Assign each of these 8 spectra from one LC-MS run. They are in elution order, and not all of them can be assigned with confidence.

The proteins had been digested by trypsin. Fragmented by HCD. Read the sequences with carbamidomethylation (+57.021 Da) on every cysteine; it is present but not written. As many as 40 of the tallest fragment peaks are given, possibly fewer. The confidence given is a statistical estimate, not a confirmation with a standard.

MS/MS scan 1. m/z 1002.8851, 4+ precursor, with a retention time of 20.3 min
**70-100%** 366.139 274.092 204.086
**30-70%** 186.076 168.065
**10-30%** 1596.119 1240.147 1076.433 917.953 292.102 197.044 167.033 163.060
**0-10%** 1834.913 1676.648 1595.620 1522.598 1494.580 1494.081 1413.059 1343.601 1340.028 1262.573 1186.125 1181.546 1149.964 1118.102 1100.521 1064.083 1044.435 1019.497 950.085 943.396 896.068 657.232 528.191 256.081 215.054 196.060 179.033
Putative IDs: none found

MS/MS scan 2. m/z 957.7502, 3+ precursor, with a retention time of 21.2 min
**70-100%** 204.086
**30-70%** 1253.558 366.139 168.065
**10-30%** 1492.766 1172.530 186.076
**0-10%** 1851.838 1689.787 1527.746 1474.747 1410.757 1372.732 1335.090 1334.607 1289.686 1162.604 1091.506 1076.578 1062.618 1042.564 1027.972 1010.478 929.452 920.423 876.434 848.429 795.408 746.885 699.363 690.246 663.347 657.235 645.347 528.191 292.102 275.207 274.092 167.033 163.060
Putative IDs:
- NVTAQICIDKK plus an N-glycan near 1582 Da; its composition is open (0.90)
Explained peaks:
m/z 168.065: HexNAc-2H2O
m/z 186.076: HexNAc-H2O
m/z 204.086: HexNAc
m/z 275.207: y2
m/z 366.139: HexHexNAc
m/z 528.191: Hex2HexNAc
m/z 645.347: y5-H2O
m/z 663.347: y5
m/z 746.885: Y1++
m/z 848.429: Y2++
m/z 929.452: Y3++
m/z 1010.478: Y4++
m/z 1076.578: y9
m/z 1091.506: Y5++
m/z 1289.686: Y0
m/z 1492.766: Y1

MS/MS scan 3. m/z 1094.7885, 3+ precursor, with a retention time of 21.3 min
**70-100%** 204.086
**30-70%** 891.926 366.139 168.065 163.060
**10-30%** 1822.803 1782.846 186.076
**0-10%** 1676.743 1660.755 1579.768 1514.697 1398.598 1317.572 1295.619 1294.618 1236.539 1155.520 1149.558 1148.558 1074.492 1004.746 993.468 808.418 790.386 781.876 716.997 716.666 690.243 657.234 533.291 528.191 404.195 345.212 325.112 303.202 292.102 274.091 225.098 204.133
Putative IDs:
- LTNNSNQFQTEVGK, glycosylated (about 1703 Da of glycan, composition uncertain) (0.90)
Explained peaks:
m/z 168.065: HexNAc-2H2O
m/z 186.076: HexNAc-H2O
m/z 204.086: HexNAc
m/z 204.133: y2
m/z 303.202: y3
m/z 366.139: HexHexNAc
m/z 404.195: internal-QFQ
m/z 528.191: Hex2HexNAc
m/z 533.291: y5
m/z 716.666: Y3+++
m/z 716.997: Y3+++ M+1
m/z 790.386: Y0++
m/z 808.418: y7
m/z 891.926: Y1++
m/z 993.468: Y2++
m/z 1074.492: Y3++
m/z 1155.520: Y4++
m/z 1236.539: Y5++
m/z 1579.768: Y0
m/z 1782.846: Y1

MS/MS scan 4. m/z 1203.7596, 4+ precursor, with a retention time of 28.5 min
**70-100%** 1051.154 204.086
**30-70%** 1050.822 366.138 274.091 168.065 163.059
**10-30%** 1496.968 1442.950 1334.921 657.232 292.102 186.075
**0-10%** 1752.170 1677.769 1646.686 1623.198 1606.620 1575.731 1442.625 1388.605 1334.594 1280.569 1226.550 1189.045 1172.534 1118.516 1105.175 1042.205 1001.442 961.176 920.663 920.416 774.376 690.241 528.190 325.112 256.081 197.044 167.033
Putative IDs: none found

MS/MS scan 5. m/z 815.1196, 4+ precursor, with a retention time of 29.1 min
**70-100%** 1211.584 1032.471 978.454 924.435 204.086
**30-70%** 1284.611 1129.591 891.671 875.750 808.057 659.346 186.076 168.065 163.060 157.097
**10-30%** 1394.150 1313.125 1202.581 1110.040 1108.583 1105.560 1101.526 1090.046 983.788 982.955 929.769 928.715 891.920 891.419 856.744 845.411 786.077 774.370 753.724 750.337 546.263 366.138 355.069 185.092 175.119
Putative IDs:
- EDVYRN[+1038.3751]HSIFLADINQER (0.90)
Explained peaks:
m/z 168.065: HexNAc-2H2O
m/z 175.119: y1
m/z 186.076: HexNAc-H2O
m/z 204.086: HexNAc
m/z 366.138: HexHexNAc
m/z 546.263: y4
m/z 659.346: y5
m/z 774.370: y6
m/z 808.057: Y1+++
m/z 845.411: y7
m/z 856.744: Y1+Fuc+++
m/z 875.750: Y2+++
m/z 924.435: Y2+Fuc+++
m/z 929.769: Y3+++
m/z 983.788: Y4+++
m/z 1105.560: y9
m/z 1110.040: Y0++
m/z 1211.584: Y1++
m/z 1284.611: Y1+Fuc++
m/z 1313.125: Y2++
m/z 1394.150: Y3++

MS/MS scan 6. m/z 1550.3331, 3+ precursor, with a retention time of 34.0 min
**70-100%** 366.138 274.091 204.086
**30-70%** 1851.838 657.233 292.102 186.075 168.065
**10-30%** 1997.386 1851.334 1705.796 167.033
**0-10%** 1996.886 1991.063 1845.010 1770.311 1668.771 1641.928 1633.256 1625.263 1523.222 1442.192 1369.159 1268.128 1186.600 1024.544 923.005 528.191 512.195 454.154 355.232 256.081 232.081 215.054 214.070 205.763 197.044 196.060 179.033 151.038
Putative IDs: no peptide assigned

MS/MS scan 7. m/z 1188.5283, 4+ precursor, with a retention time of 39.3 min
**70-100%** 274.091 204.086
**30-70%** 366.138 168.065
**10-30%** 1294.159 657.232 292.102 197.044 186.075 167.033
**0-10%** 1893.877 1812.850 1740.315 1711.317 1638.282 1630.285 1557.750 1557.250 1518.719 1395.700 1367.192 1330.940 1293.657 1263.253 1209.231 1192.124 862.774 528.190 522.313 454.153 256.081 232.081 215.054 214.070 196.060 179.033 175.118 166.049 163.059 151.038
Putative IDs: unidentified

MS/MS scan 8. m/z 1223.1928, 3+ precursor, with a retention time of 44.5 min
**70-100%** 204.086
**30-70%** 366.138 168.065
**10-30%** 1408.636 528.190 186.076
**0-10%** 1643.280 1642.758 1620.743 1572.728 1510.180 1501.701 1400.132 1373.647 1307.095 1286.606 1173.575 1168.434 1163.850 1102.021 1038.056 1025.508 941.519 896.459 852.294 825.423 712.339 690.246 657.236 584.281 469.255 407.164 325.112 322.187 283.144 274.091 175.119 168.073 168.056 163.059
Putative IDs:
- FYATN[+1054.3700]DTEVAQSNFEALQDFFR (0.90)
Explained peaks:
m/z 168.065: HexNAc-2H2O
m/z 175.119: y1
m/z 186.076: HexNAc-H2O
m/z 204.086: HexNAc
m/z 283.144: a2
m/z 322.187: y2
m/z 366.138: HexHexNAc
m/z 469.255: y3
m/z 528.190: Hex2HexNAc
m/z 584.281: y4
m/z 712.339: y5
m/z 825.423: y6
m/z 896.459: y7
m/z 1025.508: y8
m/z 1286.606: y10
m/z 1307.095: Y0++
m/z 1373.647: y11
m/z 1408.636: Y1++
m/z 1501.701: y12
m/z 1510.180: Y2++
m/z 1572.728: y13